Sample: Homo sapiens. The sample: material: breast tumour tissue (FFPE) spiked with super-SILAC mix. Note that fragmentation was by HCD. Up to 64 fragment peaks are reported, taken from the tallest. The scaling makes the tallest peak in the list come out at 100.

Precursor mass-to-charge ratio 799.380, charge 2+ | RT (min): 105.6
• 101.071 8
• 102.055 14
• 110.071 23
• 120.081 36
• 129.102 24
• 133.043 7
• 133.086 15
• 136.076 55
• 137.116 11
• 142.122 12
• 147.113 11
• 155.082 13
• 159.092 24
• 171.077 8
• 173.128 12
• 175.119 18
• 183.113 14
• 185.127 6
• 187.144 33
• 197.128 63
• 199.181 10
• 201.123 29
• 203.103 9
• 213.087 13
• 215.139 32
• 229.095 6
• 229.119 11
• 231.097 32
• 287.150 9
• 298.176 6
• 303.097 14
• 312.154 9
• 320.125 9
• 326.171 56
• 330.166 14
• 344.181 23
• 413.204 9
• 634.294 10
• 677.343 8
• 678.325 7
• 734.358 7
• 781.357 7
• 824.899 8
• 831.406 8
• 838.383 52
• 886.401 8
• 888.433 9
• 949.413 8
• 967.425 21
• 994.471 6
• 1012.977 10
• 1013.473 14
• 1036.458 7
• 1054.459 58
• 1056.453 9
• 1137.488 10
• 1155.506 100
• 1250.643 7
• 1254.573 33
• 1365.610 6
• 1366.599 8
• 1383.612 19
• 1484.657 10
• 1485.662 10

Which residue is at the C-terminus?
Aspartate [D].

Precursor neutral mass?
1596.745 Da, the result of (m/z minus 1.00728) times 2.

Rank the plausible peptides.
- ITEVTSEGFRGTWD, firm, 99%

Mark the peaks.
[(102.055, "Imm-E"), (120.081, "Imm-F"), (159.092, "Imm-W"), (173.128, "int. VT-CO"), (183.113, "int. VT-H2O"), (187.144, "a2"), (197.128, "b2-H2O"), (201.123, "int. VT"), (203.103, "int. TE-CO"), (213.087, "int. TE-H2O"), (215.139, "b2"), (229.119, "int. EV"), (231.097, "int. TE"), (312.154, "int. TEV-H2O"), (320.125, "y2"), (326.171, "b3-H2O"), (330.166, "int. TEV"), (344.181, "b3"), (634.294, "y5"), (781.357, "y6"), (838.383, "y7"), (949.413, "y8-H2O"), (967.425, "y8"), (1054.459, "y9"), (1137.488, "y10-H2O"), (1155.506, "y10"), (1254.573, "y11"), (1365.610, "y12-H2O"), (1366.599, "y12-NH3"), (1383.612, "y12"), (1484.657, "y13"), (1485.662, "y13 isotope")]

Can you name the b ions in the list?
b2 and b3.

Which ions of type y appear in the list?
y2, y5, y6, y7, y8, y9, y10, y11, y12 and y13.

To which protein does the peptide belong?
Collagen alpha-1(XII) chain (COL12A1, Q99715), residues 1663 to 1676.

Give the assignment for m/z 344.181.
It is b3 at m/z 344.181: the first 3 residues (ITE), charge 1+.